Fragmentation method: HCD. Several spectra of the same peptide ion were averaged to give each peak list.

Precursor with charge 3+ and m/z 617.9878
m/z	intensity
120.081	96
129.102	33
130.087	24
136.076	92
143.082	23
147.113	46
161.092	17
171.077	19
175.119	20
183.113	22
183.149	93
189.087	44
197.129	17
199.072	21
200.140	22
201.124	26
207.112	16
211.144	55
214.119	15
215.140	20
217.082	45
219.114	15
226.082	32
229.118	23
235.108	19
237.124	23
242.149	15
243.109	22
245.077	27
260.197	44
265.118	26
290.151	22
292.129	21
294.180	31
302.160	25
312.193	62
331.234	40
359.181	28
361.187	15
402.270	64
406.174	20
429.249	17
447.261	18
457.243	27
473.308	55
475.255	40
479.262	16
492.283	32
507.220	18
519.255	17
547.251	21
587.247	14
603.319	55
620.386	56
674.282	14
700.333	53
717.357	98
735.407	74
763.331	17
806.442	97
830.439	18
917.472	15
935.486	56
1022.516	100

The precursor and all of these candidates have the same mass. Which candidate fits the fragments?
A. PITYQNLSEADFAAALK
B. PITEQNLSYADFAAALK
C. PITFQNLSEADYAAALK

A

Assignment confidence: very high
Annotation: 147.113: y1, 260.197: y2, 331.234: y3, 402.270: y4, 473.308: y5, 735.407: y7, 806.442: y8, 935.486: y9, 1022.516: y10, 211.144: b2, 312.193: b3, 475.255: b4, 603.319: b5, 717.357: b6, 830.439: b7, 917.472: b8, 129.102: y1-H2O, 130.087: y1-NH3, 294.180: b3-H2O, 457.243: b4-H2O, 700.333: b6-NH3, 183.149: a2, 447.261: a4, 143.082: internal AA, 183.113: internal LS-H2O, 189.087: internal SE-CO, 197.129: internal IT-H2O, 199.072: internal SE-H2O, 201.124: internal LS, 214.119: internal AAA, 215.140: internal IT, 217.082: internal SE, 219.114: internal FA, 237.124: internal TY-CO, 243.109: internal QN, 265.118: internal TY, 290.151: internal FAA, 292.129: internal YQ, 361.187: internal FAAA, 406.174: internal YQN, 507.220: internal TYQN, 519.255: internal YQNL, 120.081: imm F, 136.076: imm Y